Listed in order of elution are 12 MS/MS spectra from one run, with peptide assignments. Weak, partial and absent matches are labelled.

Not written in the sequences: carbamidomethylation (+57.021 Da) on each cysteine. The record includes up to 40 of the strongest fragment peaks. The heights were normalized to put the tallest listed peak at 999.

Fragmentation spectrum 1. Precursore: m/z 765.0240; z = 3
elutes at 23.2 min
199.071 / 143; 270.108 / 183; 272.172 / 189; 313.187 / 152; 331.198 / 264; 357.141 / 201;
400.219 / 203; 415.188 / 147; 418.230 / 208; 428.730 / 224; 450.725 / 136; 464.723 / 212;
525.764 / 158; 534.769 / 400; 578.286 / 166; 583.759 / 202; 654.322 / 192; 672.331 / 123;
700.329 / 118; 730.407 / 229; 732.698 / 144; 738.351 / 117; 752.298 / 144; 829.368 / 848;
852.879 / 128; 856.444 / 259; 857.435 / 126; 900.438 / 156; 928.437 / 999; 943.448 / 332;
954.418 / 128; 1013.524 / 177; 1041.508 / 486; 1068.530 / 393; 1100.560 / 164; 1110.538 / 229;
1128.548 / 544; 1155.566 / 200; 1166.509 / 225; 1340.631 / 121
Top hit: S(ph)LSCRPPM(ox)VKLVCPADNPR
How sure: 75%
Other contenders: SLS(ph)CRPPM(ox)VKLVCPADNPR (prob. 15%)
Organism: Mus musculus
Fragment annotation under the best match: 272.172 -> y2; 415.188 -> y7(2+); 464.723 -> y8(2+); 829.368 -> y7; 928.437 -> y8

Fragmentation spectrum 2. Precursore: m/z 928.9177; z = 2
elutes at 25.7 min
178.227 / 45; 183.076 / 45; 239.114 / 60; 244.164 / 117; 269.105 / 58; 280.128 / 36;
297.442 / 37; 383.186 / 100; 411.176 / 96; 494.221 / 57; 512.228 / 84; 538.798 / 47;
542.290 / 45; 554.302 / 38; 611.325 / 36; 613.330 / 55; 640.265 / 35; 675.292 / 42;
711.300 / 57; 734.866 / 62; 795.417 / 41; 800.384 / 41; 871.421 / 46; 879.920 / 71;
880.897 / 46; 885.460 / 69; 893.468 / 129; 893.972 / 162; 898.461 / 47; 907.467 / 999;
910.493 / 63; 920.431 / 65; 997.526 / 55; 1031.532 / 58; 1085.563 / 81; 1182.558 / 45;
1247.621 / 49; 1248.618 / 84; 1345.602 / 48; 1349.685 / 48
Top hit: AAMHTYSSPTVATQS(ph)PK
How sure: 90%
Other contenders: AAMHTYSSPTVAT(ph)QSPK (prob. 10%)
Modified residues: phosphorylation on S15
Formula: C76H122N21O29PS
Organism: Mus musculus
Fragment annotation under the best match: 244.164 -> y2; 383.186 -> a4; 411.176 -> b4; 494.221 -> b5-H2O; 512.228 -> b5; 542.290 -> y5-H3PO4; 613.330 -> y6-H3PO4; 640.265 -> y5; 675.292 -> b6; 711.300 -> y6; 879.920 -> p-H3PO4(2+); 910.493 -> y9-H3PO4; 997.526 -> y10-H3PO4; 1182.558 -> y11; 1247.621 -> y12-H3PO4; 1345.602 -> y12

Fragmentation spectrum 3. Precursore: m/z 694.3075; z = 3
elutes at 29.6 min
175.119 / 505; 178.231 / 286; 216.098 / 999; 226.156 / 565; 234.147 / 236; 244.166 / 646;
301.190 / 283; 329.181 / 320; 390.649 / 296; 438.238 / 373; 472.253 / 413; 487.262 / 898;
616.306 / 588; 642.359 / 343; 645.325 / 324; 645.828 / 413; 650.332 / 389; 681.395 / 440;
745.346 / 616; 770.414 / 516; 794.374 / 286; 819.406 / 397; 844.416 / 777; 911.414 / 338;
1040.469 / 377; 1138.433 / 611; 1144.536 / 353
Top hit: AS(ph)RVPSSDEEVVEEPQSR
How sure: 35%
Other contenders: ASRVPSS(ph)DEEVVEEPQSR (prob. 25%); ASRVPS(ph)SDEEVVEEPQSR (prob. 25%)
Organism: Mus musculus
Fragment annotation under the best match: 175.119 -> y1; 216.098 -> internal QS; 472.253 -> y8(2+); 487.262 -> y4; 616.306 -> y5; 745.346 -> y6; 844.416 -> y7; 911.414 -> b9-H3PO4; 1040.469 -> b10-H3PO4; 1138.433 -> b10

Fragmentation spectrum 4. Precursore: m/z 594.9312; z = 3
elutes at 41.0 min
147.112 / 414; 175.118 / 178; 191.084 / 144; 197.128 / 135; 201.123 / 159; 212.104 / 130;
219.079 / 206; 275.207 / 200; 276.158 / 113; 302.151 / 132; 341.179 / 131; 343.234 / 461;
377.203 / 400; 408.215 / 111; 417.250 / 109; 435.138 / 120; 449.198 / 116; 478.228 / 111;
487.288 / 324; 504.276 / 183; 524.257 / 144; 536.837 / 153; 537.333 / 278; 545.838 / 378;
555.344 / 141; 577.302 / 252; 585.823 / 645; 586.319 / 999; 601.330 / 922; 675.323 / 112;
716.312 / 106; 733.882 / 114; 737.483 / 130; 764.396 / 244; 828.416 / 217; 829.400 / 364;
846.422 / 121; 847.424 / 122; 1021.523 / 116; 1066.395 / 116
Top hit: M(ox)AT(ph)FGSAGSINYPDKK
How sure: 40%
Other contenders: M(ox)ATFGS(ph)AGSINYPDKK (prob. 40%)
Organism: Mus musculus
Fragment annotation under the best match: 147.112 -> y1; 191.084 -> a2; 219.079 -> b2; 275.207 -> y2; 487.288 -> y4; 764.396 -> y6; 1021.523 -> y9

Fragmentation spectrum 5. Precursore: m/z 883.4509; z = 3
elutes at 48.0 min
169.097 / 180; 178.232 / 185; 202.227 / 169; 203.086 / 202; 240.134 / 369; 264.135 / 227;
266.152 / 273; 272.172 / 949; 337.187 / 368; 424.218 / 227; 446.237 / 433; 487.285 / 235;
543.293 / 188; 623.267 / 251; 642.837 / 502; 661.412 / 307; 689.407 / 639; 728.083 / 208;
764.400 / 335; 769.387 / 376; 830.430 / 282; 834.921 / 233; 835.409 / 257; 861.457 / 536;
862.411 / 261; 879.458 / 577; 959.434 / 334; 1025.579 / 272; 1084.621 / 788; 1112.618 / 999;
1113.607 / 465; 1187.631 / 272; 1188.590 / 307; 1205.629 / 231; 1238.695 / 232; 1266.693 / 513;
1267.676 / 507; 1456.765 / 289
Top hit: RAPPGPLPPAASPGPPAASPPAAPSS(ph)PR
How sure: 75%
Other contenders: RAPPGPLPPAASPGPPAAS(ph)PPAAPSSPR (prob. 10%); RAPPGPLPPAASPGPPAASPPAAPS(ph)SPR (prob. 5%)
Organism: Mus musculus
Fragment annotation under the best match: 169.097 -> internal AP; 240.134 -> internal PAA; 266.152 -> internal APP; 272.172 -> y2; 337.187 -> internal PPAA; 424.218 -> internal PPAAS; 642.837 -> y14-H3PO4(2+); 661.412 -> a7; 689.407 -> b7; 764.400 -> y8-H3PO4; 861.457 -> y9-H3PO4; 959.434 -> y9; 1025.579 -> b11; 1084.621 -> a12; 1112.618 -> b12; 1187.631 -> y13-H3PO4; 1238.695 -> a14; 1266.693 -> b14

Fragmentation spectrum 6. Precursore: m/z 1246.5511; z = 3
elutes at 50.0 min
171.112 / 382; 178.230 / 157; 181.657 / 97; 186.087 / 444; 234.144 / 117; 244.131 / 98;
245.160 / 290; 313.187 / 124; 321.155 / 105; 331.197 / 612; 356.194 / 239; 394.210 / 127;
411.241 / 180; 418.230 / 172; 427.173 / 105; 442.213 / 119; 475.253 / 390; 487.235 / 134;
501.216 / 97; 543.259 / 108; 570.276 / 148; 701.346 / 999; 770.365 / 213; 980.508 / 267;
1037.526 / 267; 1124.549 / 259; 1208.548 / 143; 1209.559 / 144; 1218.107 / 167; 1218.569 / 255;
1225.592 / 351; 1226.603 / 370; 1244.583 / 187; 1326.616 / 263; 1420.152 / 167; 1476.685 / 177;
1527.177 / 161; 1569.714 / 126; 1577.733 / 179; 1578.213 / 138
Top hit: GLGQMTTNADTDGDSYKDKTESVTSGPLS(ph)PEGSPSK
How sure: 90%
Other contenders: none
Modified residues: phosphorylation on S29
Formula: C150H242N41O66PS
Organism: Mus musculus
Fragment annotation: 171.112 -> b2; 186.087 -> internal GQ; 234.144 -> y2; 244.131 -> internal KD; 313.187 -> y3-H2O; 331.197 -> y3; 356.194 -> b4; 418.230 -> y4; 475.253 -> y5; 487.235 -> b5; 570.276 -> b6-H2O; 701.346 -> y7; 770.365 -> y8-H3PO4; 980.508 -> y10-H3PO4; 1037.526 -> y11-H3PO4; 1124.549 -> y12-H3PO4; 1225.592 -> y13-H3PO4; 1226.603 -> y13-H3PO4+i

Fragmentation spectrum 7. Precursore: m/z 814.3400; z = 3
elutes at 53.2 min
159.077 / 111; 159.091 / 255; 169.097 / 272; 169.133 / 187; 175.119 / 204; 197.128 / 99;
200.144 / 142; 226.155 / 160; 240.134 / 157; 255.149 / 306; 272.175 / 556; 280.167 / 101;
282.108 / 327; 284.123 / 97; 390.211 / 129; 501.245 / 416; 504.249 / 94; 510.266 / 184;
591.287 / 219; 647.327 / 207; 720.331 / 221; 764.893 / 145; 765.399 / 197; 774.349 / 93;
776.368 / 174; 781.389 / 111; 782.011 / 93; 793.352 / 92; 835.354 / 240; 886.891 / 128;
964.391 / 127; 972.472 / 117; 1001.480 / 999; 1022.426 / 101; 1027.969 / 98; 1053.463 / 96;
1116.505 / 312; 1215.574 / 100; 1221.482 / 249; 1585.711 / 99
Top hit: WITDNQDS(ph)ADVDPQEHSFTR
How sure: 85%
Other contenders: WIT(ph)DNQDSADVDPQEHSFTR (prob. 5%)
Modified residues: phosphorylation on S8
Formula: C100H146N29O41P
Organism: Mus musculus
Fragment annotation under the best match: 159.091 -> imm W; 175.119 -> y1; 272.175 -> a2; 501.245 -> y8(2+); 510.266 -> y4; 647.327 -> y5; 776.368 -> y6; 793.352 -> y14-H3PO4(2+); 1001.480 -> y8; 1022.426 -> y18-H3PO4(2+); 1116.505 -> y9; 1215.574 -> y10

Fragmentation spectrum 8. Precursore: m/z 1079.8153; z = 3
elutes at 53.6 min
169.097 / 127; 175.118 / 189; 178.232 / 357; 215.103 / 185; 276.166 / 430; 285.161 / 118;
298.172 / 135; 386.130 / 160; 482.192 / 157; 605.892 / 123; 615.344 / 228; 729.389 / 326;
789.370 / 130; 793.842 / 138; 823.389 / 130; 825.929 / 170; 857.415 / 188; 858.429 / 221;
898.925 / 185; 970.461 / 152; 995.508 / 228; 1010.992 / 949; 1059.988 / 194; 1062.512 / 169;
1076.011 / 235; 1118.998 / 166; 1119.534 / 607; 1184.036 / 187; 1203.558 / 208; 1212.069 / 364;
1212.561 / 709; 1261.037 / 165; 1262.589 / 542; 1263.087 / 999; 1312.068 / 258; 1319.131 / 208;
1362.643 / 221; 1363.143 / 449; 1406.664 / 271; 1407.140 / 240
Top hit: VDNSSLTGESEPQTRS(ph)PEFTHENPLETR
How sure: 50%
Other contenders: VDNSSLTGESEPQTRSPEFT(ph)HENPLETR (prob. 30%); VDNSSLTGESEPQT(ph)RSPEFTHENPLETR (prob. 5%)
Organism: Mus musculus
Fragment annotation under the best match: 175.118 -> y1; 215.103 -> b2; 276.166 -> y2; 615.344 -> y5; 729.389 -> y6; 858.429 -> y7; 1010.992 -> y17-H3PO4(2+); 1059.988 -> y17(2+); 1212.069 -> y21-H3PO4(2+); 1212.561 -> y21-H3PO4(2+)+i; 1261.037 -> y21(2+); 1262.589 -> y22-H3PO4(2+); 1263.087 -> y22-H3PO4(2+)+i; 1312.068 -> b23(2+); 1319.131 -> y23-H3PO4(2+); 1362.643 -> y24-H3PO4(2+); 1363.143 -> y24-H3PO4(2+)+i

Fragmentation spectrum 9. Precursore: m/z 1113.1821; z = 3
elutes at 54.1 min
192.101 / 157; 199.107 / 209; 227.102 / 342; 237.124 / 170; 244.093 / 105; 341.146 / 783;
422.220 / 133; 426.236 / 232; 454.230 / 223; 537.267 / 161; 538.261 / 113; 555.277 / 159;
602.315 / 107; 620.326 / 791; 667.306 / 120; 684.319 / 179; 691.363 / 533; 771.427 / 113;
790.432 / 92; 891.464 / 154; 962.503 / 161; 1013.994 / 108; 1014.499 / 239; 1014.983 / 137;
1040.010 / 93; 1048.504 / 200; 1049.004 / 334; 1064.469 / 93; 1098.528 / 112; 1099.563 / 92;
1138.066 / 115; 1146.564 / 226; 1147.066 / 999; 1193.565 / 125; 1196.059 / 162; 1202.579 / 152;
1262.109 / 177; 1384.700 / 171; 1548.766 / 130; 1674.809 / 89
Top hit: YTPENLTEPVS(ph)PSASHYGVEHATVAPTSSTK
How sure: 85%
Other contenders: none
Modified residues: phosphorylation on S11
Formula: C142H218N37O54P
Organism: Mus musculus
Fragment annotation: 237.124 -> a2; 341.146 -> internal PEN; 422.220 -> y4; 454.230 -> internal PENL; 555.277 -> internal PENLT; 602.315 -> y6-H2O; 620.326 -> y6; 684.319 -> internal PENLTE; 691.363 -> y7; 790.432 -> y8; 891.464 -> y9; 962.503 -> y10; 1013.994 -> y20(2+); 1014.499 -> y20(2+)+i; 1048.504 -> y21-H3PO4(2+); 1049.004 -> y21-H3PO4(2+)+i; 1099.563 -> y11; 1146.564 -> y23-H3PO4(2+); 1384.700 -> y14

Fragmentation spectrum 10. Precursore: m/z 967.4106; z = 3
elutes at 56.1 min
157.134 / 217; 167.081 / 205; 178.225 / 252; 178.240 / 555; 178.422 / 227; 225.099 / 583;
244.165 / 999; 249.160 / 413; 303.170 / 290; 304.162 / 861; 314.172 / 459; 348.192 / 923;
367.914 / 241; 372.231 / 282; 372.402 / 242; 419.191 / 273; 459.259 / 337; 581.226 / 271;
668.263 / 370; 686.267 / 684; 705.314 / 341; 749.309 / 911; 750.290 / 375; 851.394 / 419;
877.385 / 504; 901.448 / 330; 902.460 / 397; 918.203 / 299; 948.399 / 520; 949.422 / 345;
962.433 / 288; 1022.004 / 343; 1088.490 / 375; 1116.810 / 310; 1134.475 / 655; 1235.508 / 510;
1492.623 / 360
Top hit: SHSESASPSALSSS(ph)PNNLS(ph)PTGWSQPK
How sure: 10%
Other contenders: SHSESASPSALS(ph)SSPNNLS(ph)PTGWSQPK (prob. 10%); SHSESASPS(ph)ALSSSPNNLS(ph)PTGWSQPK (prob. 5%); SHSESASPSALSS(ph)SPNNLS(ph)PTGWSQPK (prob. 5%)
Fragment annotation under the best match: 225.099 -> b2; 244.165 -> y2; 314.172 -> y5-H2O(2+); 372.231 -> y3; 459.259 -> y4; 581.226 -> b6-H2O; 668.263 -> b7-H2O; 686.267 -> b7; 1492.623 -> b15

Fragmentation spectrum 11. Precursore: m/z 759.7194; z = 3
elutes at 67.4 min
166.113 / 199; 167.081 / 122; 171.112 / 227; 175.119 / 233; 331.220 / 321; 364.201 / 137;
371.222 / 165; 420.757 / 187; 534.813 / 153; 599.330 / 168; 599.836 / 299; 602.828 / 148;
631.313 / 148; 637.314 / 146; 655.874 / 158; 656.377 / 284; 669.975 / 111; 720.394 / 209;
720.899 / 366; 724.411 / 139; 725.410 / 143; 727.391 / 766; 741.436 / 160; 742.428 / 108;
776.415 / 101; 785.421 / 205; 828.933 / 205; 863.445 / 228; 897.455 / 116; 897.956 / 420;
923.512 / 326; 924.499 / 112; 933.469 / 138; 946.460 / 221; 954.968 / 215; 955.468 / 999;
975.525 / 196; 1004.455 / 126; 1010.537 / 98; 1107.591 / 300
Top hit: KASGPLS(ph)PPTGPPSPVPMGPAVR
How sure: 75%
Other contenders: KAS(ph)GPLSPPTGPPSPVPMGPAVR (prob. 10%)
Organism: Mus musculus
Fragment annotation under the best match: 175.119 -> y1; 364.201 -> y7(2+); 602.828 -> y12(2+); 727.391 -> y7; 923.512 -> y9; 975.525 -> b11-H3PO4; 1010.537 -> y10; 1107.591 -> y11

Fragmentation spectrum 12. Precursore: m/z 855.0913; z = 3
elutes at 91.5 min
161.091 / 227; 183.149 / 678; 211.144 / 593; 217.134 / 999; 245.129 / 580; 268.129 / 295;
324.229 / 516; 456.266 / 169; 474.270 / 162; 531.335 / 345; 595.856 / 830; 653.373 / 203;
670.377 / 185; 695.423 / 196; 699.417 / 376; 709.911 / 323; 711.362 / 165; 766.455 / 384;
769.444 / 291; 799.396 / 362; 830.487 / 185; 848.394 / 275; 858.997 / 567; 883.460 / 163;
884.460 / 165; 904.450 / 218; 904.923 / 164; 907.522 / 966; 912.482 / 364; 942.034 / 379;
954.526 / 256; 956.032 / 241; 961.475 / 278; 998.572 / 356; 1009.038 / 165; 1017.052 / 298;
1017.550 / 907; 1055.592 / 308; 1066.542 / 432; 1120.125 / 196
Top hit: TSPFPILLSFENHVDS(ph)PKQQAK
How sure: 60%
Other contenders: none
Fragment annotation: 161.091 -> a2; 268.129 -> b3-H2O; 474.270 -> y4; 699.417 -> y6; 848.394 -> y7-H2O; 883.460 -> y8-H3PO4; 884.460 -> y8-H3PO4+i; 1017.052 -> y18-H3PO4(2+)

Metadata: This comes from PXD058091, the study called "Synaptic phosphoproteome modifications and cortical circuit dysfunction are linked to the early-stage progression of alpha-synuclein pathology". Species: Mus musculus. The sample: strain: C57; material: sensorimotor cortex homogenate; treatment: alpha-synuclein preformed fibrils; time: 3 months post-injection; extract: phosphopeptide enrichment (PolyMAC). Digestion enzyme: trypsin. Peptides were fragmented with HCD and the spectra were recorded on Orbitrap Fusion Lumos.